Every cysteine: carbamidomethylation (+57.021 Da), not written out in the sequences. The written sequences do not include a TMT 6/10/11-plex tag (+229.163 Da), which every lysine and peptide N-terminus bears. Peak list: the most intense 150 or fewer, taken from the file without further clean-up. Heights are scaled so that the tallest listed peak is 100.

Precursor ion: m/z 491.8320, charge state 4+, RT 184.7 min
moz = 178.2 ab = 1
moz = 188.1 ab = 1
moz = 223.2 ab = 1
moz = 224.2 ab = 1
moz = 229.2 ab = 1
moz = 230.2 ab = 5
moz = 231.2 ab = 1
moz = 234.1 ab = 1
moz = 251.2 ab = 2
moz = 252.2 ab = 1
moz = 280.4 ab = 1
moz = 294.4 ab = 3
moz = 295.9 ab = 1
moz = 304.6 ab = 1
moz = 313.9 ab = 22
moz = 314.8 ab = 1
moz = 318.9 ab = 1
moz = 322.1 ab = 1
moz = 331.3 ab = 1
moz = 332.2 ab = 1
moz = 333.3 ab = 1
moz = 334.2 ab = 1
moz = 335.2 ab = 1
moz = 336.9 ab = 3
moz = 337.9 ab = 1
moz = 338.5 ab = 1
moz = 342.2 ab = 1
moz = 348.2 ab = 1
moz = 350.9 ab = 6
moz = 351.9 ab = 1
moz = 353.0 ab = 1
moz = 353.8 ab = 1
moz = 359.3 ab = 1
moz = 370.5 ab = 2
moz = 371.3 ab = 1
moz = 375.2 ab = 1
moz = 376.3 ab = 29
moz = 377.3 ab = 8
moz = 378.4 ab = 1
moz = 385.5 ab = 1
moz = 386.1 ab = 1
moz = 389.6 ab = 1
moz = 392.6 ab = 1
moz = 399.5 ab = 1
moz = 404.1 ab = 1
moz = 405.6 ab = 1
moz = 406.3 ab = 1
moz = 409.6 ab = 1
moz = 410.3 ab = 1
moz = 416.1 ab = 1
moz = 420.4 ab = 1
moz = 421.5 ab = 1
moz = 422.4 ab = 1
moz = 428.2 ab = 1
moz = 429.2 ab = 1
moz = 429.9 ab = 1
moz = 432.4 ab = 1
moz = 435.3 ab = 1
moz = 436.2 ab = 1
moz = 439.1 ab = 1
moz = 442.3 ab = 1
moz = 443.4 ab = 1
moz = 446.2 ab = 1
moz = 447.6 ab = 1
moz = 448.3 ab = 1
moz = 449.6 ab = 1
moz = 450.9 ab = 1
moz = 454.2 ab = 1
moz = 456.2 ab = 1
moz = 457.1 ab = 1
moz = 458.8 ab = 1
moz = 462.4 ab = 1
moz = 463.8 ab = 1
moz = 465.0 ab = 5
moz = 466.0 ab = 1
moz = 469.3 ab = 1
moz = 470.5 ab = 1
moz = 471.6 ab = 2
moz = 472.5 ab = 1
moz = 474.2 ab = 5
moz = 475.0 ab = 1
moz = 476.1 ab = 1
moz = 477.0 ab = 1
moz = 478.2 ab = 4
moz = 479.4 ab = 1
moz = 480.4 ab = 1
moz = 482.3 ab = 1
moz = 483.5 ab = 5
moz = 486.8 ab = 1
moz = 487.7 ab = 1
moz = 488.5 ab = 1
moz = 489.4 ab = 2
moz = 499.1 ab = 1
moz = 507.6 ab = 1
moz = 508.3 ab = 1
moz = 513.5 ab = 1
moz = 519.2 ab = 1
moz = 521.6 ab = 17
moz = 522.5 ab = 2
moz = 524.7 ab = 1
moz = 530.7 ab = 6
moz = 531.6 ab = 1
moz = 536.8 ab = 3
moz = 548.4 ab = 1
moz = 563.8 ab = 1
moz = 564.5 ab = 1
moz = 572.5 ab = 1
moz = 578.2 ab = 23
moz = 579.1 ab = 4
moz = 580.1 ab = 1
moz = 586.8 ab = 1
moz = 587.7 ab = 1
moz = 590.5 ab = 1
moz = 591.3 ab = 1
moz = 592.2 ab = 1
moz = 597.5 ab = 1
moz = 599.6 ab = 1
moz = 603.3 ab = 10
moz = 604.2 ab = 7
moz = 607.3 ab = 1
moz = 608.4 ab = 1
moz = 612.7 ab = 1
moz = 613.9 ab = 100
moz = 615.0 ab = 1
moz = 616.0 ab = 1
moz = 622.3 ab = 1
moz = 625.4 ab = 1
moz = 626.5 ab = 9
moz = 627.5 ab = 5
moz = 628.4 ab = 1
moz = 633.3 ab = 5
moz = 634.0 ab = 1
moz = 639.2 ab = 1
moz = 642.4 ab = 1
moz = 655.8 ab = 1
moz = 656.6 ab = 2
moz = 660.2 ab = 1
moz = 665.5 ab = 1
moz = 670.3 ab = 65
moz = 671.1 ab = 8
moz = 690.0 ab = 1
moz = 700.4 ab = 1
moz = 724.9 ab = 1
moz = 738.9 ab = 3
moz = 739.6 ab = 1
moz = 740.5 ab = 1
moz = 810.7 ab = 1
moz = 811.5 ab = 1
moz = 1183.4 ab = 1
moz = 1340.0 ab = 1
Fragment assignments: 376.3 y1 +K, 489.4 y2 +L, 626.5 y3 +H, 313.9 y3++, 370.5 y4++ +L, 633.3 y9++, 294.4 b1++ +K, 350.9 b2++ +L, 465.0 b4++ +PM, 521.6 b5++ +I, 578.2 b6++ +L, 613.9 b7++ +A, 670.3 b8++ +L, 738.9 b9++ +H, 377.3 y1 iso1
Peptide candidates:
1) KLPMILALHLK (99%)
Modifications: only the fixed ones; Precursor mass error: +0.0 ppm; Matched intensity: 68%; Bonds covered: 9 of 10; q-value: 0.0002; Stretches of unproven order: P3-M4

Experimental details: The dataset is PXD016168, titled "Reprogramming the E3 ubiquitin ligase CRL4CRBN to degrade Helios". Sample source (organism): Homo sapiens. Conditions of this sample: run type: fraction series; strain: Jurkat; material: cells; health: T-cell acute lymphoblastic leukemia cell line; time: 4 hours; tmt channels: vehicle (DMSO) x3, ALV1 1 µM, ALV2 1 µM; fraction: 24. Cleaved with trypsin. Which instrument and fragmentation? Orbitrap Fusion Lumos and CID. Fragments were measured at unit resolution, so match them within 0.5 m/z.